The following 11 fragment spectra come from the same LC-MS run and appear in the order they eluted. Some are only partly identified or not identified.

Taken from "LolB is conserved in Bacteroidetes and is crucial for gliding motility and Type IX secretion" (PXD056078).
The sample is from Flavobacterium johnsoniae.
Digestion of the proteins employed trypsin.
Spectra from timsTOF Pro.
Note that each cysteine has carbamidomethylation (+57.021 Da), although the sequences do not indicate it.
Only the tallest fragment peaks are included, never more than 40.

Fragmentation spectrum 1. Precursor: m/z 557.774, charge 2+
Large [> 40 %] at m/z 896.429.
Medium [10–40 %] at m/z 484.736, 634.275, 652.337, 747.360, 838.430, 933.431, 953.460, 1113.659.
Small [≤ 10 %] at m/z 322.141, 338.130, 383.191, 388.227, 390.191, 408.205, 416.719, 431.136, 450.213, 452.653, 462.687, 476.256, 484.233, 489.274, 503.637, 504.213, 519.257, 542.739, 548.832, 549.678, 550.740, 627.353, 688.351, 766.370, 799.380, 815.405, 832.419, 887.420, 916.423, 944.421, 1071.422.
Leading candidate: FAPM(ox)YTVNR 99%
Formula: C50H75N13O14S
Monoisotopic mass: 1113.5277 Da
Backbone bonds with an ion: 5 of 8
Matched peaks: 388.227 [y3], 484.233 [y8++], 489.274 [y4], 652.337 [y5], 896.429 [y7]

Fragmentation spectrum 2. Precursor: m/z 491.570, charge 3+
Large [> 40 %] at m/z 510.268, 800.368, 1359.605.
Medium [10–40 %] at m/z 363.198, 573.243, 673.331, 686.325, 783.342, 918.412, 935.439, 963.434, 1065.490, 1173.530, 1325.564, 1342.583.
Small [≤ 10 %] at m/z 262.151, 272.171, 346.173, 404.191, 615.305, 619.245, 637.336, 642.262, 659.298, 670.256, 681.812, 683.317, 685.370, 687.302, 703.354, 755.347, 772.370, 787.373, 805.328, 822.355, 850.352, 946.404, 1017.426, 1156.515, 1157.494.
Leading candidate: IWRDDNYFTSR 99%
Formula: C66H93N19O20
Monoisotopic mass: 1471.6844 Da
Backbone bonds with an ion: 8 of 10
Matched peaks: 262.151 [y2], 346.173 [y3-NH3], 363.198 [y3], 510.268 [y4], 573.243 [WRDD internal], 673.331 [y5], 686.325 [b5], 772.370 [a6], 783.342 [b6-NH3], 787.373 [y6], 800.368 [b6], 935.439 [a7], 946.404 [b7-NH3], 963.434 [b7], 1017.426 [y8], 1173.530 [y9], 1342.583 [y10-NH3], 1359.605 [y10]

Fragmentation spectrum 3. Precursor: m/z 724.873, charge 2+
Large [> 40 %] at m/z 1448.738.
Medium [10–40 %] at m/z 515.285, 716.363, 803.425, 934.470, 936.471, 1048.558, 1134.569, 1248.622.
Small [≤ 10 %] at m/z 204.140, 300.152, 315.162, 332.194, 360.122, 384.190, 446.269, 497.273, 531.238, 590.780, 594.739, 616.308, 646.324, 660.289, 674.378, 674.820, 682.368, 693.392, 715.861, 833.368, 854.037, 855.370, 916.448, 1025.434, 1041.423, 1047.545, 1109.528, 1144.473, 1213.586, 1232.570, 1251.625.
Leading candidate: SLNSLMEEVNGKK 99%
Formula: C60H105N17O22S
Monoisotopic mass: 1447.7341 Da
Backbone bonds with an ion: 7 of 12
Matched peaks: 315.162 [b3], 384.190 [b4-H2O], 446.269 [y4], 497.273 [b5-H2O], 515.285 [b5], 616.308 [y11-NH3++], 646.324 [b6], 674.378 [y6], 715.861 [precursor-H2O++], 716.363 [precursor-NH3++], 803.425 [y7], 916.448 [y8-H2O], 934.470 [y8], 1047.545 [y9], 1134.569 [y10], 1248.622 [y11], 1448.738 [precursor]

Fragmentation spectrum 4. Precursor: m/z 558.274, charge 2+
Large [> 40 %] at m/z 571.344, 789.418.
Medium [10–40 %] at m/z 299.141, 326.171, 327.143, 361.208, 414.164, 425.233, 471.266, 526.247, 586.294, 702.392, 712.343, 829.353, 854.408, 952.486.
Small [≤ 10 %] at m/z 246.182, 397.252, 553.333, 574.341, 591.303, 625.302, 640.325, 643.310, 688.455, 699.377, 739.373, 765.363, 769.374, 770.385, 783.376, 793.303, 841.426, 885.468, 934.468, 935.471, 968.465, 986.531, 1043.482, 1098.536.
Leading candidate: YYSMPIDVK 99%
Formula: C52H78N10O15S
Monoisotopic mass: 1114.5369 Da
Backbone bonds with an ion: 6 of 8
Matched peaks: 246.182 [y2], 299.141 [a2], 326.171 [PID internal], 361.208 [y3], 414.164 [b3], 553.333 [y5-H2O], 571.344 [y5], 702.392 [y6], 789.418 [y7], 934.468 [y8-H2O], 935.471 [y8-H2O M+1], 952.486 [y8]

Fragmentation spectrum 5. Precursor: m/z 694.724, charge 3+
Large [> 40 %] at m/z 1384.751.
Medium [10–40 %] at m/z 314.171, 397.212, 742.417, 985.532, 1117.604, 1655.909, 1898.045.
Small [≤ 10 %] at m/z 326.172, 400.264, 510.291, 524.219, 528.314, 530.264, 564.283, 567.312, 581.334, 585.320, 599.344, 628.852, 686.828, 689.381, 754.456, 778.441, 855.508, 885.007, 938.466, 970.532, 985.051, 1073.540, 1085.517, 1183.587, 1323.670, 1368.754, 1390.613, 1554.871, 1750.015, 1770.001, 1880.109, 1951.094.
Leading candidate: IAELTAVPGIFDTPEKPKR 99%
Formula: C95H156N24O28
Monoisotopic mass: 2081.1521 Da
Backbone bonds with an ion: 12 of 18
Matched peaks: 314.171 [b3], 400.264 [y3], 510.291 [b5-H2O], 530.264 [PGIFD internal], 581.334 [b6-H2O], 599.344 [b6], 742.417 [y13++], 754.456 [y6], 855.508 [y7], 885.007 [y16++], 970.532 [y8], 985.051 [y18++], 1117.604 [y9], 1384.751 [y12], 1554.871 [y14], 1655.909 [y15], 1898.045 [y17], 1951.094 [y18-H2O]

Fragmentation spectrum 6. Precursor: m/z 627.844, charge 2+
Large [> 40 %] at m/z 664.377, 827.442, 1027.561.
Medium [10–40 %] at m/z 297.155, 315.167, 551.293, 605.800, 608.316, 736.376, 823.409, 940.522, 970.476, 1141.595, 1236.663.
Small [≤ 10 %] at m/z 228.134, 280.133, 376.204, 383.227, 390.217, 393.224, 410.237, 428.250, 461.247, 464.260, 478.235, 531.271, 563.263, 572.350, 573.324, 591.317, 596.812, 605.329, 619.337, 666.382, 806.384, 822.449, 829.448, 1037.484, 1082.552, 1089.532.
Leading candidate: INSIYISAFAR 99%
Formula: C58H91N15O16
Monoisotopic mass: 1253.6768 Da
Backbone bonds with an ion: 8 of 10
Matched peaks: 228.134 [b2], 297.155 [b3-H2O], 315.167 [b3], 376.204 [y3-NH3], 393.224 [y3], 410.237 [b4-H2O], 428.250 [b4], 464.260 [y4], 551.293 [y5], 591.317 [b5], 619.337 [precursor-NH3++], 664.377 [y6], 827.442 [y7], 940.522 [y8], 1027.561 [y9], 1141.595 [y10]

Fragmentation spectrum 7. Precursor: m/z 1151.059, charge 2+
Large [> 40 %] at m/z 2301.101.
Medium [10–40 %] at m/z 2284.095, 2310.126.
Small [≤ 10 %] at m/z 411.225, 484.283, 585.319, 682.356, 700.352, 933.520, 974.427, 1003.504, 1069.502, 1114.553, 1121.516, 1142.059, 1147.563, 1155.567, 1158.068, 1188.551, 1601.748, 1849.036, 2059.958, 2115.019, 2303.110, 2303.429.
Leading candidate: QIIETDPDFQGGFNTNLTYK 90%
Formula: C103H153N25O35
Monoisotopic mass: 2300.0961 Da
Backbone bonds with an ion: 6 of 19
Matched peaks: 411.225 [y3], 484.283 [b4], 585.319 [b5], 700.352 [b6], 1114.553 [y10], 1142.059 [precursor-H2O++], 1601.748 [y14], 2059.958 [y18], 2301.101 [precursor]

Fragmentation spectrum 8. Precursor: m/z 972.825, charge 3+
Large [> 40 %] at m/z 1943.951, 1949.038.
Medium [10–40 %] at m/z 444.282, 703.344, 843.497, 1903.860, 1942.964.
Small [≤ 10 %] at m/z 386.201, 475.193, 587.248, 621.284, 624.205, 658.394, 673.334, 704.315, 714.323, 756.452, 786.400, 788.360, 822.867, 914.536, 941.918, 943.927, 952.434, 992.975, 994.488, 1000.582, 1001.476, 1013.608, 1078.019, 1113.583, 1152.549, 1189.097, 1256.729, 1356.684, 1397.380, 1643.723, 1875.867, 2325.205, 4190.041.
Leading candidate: AIENNLDREEQDFSLEVASVGVGSPLK 60%
Matched peaks: 444.282 [y4], 714.323 [b12++], 756.452 [y8], 822.867 [b14-NH3++], 843.497 [y9], 914.536 [y10], 943.927 [b16-NH3++], 952.434 [b16++], 992.975 [b17-H2O++], 1013.608 [y11], 1643.723 [b14-H2O], 1875.867 [a16], 1903.860 [b16]

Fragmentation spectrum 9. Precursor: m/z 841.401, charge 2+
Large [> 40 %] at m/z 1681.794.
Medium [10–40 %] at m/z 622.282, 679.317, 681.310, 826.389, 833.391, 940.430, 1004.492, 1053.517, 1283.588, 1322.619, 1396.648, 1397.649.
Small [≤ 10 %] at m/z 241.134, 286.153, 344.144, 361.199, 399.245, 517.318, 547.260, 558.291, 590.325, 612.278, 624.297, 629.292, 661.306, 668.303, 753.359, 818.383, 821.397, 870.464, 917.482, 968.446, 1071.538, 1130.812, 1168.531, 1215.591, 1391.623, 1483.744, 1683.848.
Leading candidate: WVIDDINFGSSSWR 99%
Formula: C77H108N20O23
Monoisotopic mass: 1680.7896 Da
Backbone bonds with an ion: 9 of 13
Matched peaks: 286.153 [b2], 344.144 [IDD internal], 361.199 [y2], 399.245 [b3], 622.282 [y5], 629.292 [b5], 661.306 [y6-H2O], 679.317 [y6], 826.389 [y7], 940.430 [y8], 1053.517 [y9], 1168.531 [y10], 1283.588 [y11], 1396.648 [y12], 1397.649 [y12 M+1], 1681.794 [precursor]

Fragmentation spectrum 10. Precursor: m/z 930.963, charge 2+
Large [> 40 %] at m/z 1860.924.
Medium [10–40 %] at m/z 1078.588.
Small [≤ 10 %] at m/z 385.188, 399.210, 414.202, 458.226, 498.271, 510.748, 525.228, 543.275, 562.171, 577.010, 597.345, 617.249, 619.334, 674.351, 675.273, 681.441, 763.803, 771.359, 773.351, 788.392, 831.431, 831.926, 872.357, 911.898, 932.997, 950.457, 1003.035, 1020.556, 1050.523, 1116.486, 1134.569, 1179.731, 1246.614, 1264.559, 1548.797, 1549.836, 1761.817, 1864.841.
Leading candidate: TPWLVGECIWTEELK 90%
Formula: C86H129N19O25S
Monoisotopic mass: 1859.9128 Da
Backbone bonds with an ion: 5 of 14
Matched peaks: 385.188 [b3], 498.271 [b4], 597.345 [b5], 619.334 [y5], 788.392 [y6-NH3], 831.926 [y13++], 1860.924 [precursor]

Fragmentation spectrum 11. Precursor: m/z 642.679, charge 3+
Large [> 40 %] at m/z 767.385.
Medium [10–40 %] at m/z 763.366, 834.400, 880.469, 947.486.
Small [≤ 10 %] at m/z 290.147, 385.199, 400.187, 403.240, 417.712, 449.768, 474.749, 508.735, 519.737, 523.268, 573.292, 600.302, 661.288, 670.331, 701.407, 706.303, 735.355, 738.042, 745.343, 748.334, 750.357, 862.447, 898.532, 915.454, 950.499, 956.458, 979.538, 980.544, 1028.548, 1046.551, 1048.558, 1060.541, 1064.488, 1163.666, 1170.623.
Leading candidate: KNDELYAIVLPFSNFR 99%
Formula: C90H136N22O25
Monoisotopic mass: 1925.0047 Da
Backbone bonds with an ion: 8 of 15
Matched peaks: 523.268 [y4], 600.302 [b5], 670.331 [y5], 750.357 [y6-NH3], 763.366 [b6], 767.385 [y6], 834.400 [b7], 880.469 [y7], 947.486 [b8], 979.538 [y8], 1028.548 [b9-H2O], 1046.551 [b9], 1163.666 [y10]